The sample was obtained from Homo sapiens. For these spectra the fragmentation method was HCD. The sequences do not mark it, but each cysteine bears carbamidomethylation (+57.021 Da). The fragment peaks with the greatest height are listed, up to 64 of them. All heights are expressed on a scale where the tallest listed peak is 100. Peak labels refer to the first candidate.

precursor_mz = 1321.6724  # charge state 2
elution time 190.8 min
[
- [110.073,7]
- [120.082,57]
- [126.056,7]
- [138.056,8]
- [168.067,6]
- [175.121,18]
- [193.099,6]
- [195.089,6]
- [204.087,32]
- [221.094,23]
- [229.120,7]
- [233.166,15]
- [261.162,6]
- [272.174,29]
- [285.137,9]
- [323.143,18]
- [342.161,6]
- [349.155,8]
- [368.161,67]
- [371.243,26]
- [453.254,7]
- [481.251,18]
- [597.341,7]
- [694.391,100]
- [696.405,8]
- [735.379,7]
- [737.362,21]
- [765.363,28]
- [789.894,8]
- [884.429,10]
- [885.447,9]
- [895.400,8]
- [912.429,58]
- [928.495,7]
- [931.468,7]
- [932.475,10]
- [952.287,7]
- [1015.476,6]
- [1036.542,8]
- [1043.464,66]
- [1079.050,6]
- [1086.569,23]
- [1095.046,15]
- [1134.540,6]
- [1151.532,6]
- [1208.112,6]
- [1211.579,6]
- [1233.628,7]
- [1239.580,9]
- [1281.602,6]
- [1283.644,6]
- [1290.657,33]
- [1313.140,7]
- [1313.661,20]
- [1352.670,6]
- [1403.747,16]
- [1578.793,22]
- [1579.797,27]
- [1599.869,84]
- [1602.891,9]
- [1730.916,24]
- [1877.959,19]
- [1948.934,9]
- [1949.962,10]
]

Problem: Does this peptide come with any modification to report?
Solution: The answer is no.

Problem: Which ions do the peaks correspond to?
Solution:
175.121 y(1) +R
272.174 y(2) +P
371.243 y(3) +V
597.341 y(5) +PE
694.391 y(6) +P
928.495 y(8) +YA
1086.569 y(10) +GT
1233.628 y(11) +F
1290.657 y(12) +G
1403.747 y(13) +L
1599.869 y(15) +PV
1730.916 y(16) +M
1877.959 y(17) +F
1036.542 y(19)++ +GH
229.120 b(2) +VE
765.363 b(7)
912.429 b(8) +F
1043.464 b(9) +M
1239.580 b(11) +PV
1352.670 b(12) +L
1948.934 b(18)
895.400 b(8)-NH3
737.362 a(7)
884.429 a(8)
1015.476 a(9)
1313.140 precursor-NH3++
195.089 GH internal
285.137 HF internal
342.161 GHF internal
110.073 imm. H
120.082 imm. F

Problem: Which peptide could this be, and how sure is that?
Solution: VELNDGHFMPVLGFGTYAPPEVPR
ID confidence: 90%

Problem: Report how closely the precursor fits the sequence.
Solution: Error +11.5 ppm vs. calculated m/z 1321.6572.

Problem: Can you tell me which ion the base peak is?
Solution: The m/z 694.391 peak is y(6), meaning the last 6 residues (PPEVPR), charge 1+.